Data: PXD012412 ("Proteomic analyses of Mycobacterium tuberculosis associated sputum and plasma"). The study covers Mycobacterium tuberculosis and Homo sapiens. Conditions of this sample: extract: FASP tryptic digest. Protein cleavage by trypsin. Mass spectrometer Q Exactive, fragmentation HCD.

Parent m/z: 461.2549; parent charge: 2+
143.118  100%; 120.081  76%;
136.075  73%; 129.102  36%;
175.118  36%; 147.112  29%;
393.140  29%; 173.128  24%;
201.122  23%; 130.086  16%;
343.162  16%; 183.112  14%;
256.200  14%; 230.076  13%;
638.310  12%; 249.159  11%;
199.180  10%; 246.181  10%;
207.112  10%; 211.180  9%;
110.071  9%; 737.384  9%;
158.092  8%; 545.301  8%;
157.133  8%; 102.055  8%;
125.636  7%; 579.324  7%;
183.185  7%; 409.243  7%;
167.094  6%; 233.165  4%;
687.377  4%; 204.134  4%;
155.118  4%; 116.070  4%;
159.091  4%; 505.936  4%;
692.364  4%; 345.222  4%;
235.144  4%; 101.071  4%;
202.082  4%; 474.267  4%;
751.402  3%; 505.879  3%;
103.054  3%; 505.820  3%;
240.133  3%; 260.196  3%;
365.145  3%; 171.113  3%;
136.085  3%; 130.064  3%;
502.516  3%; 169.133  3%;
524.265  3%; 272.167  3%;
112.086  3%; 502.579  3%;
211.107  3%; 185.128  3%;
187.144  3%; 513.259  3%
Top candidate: [Carbamidomethyl]-LINDYVK
Est. probability: 75%
Other contenders: something else (25%)
Neutral mass: 920.495 Da
Fragment assignments: y1 (147.112), y2 (246.181), y3 (409.243), y4 (524.265), y5 (638.310), y6 (751.402), b1 (171.113), b4 (513.259), y1-H2O (129.102), y1-NH3 (130.086), a1 (143.118), a2 (256.200), int IND (343.162), int NDY (393.140), Imm-Y (136.075)